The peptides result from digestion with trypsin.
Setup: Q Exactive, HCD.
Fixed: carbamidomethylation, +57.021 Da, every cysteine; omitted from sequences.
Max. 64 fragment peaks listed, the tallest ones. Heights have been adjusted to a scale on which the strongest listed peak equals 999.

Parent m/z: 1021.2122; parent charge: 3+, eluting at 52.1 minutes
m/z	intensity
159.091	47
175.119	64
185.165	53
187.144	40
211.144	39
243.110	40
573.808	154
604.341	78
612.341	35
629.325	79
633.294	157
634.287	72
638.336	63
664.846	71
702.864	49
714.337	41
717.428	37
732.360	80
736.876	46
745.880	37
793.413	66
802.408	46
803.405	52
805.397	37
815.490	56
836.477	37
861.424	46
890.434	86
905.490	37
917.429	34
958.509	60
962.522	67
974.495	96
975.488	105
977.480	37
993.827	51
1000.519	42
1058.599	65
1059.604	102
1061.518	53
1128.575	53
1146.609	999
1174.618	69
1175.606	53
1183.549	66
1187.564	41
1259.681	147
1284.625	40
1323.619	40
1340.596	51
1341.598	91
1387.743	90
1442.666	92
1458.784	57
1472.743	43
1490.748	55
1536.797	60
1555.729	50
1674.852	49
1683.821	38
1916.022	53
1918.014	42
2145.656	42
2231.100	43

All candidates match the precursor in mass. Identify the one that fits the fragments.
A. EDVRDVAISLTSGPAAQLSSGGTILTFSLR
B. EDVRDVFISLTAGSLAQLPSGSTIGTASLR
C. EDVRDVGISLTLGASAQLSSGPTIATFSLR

B, namely EDVRDVFISLTAGSLAQLPSGSTIGTASLR.

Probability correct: 99%
Labelled peaks: y1 (175.119) | y6 (604.341) | y7 (717.428) | y9 (905.490) | y10 (962.522) | y12 (1146.609) | y12++ (573.808) | y13 (1259.681) | y14 (1387.743) | y15 (1458.784) | b6 (714.337) | b7 (861.424) | b8 (974.495) | b9 (1061.518) | b10 (1174.618) | b11++ (638.336) | b14 (1490.748) | b14++ (745.880) | b15++ (802.408) | b16 (1674.852) | b18 (1916.022) | b18++ (958.509) | b11-H2O++ (629.325) | b12-H2O++ (664.846) | b14-H2O (1472.743) | b14-H2O++ (736.876) | b15-H2O++ (793.413) | int(LP) (211.144)